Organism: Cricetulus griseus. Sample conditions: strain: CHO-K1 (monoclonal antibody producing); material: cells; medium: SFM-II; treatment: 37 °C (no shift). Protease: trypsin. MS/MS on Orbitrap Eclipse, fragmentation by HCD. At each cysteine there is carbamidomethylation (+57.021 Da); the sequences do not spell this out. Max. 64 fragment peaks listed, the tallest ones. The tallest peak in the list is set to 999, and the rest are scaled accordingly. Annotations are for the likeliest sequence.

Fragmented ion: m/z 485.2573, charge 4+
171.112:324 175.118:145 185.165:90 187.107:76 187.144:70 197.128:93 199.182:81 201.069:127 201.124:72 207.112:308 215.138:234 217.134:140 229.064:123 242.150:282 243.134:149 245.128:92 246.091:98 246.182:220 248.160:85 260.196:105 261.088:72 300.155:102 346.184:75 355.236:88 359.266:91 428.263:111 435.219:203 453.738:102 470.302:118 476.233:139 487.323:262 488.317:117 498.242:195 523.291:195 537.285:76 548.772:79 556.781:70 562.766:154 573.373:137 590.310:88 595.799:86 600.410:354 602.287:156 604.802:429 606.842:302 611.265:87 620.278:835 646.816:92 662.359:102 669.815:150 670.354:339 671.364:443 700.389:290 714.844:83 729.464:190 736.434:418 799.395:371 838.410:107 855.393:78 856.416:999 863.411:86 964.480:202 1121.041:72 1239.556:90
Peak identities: 246.182 y2 +VK, 359.266 y3 +I, 487.323 y4 +Q, 600.410 y5 +I, 537.285 b5, 498.242 b9++, 562.766 b10++ +E, 1239.556 b11 +D, 620.278 b11++, 669.815 b12++ +V, 470.302 y4-NH3, 838.410 b15-NH3++, 355.236 IQI internal
First choice: VGKDHTLEDEDVIQIVK
Confidence in the match: firm
Other possibilities: none
Mods: none
Monoisotopic mass: 1937.0106 Da
Precursor mass error: -5.4 ppm
Backbone bonds with an ion: 8 of 16
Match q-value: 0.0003
Protein match: Developmentally-regulated GTP-binding protein 1 (Drg1, A0A8C2QJB1)
Protein's organism: Cricetulus griseus
Order taken from the database: V1-H5, T6-D9, V16-K17
Likely co-fragmented peptide: LGEFFQTK (2+, m/z 485.25): 171.112 b2, 248.160 y2, 300.155 b3, 523.291 y4, 670.354 y5, 856.416 y7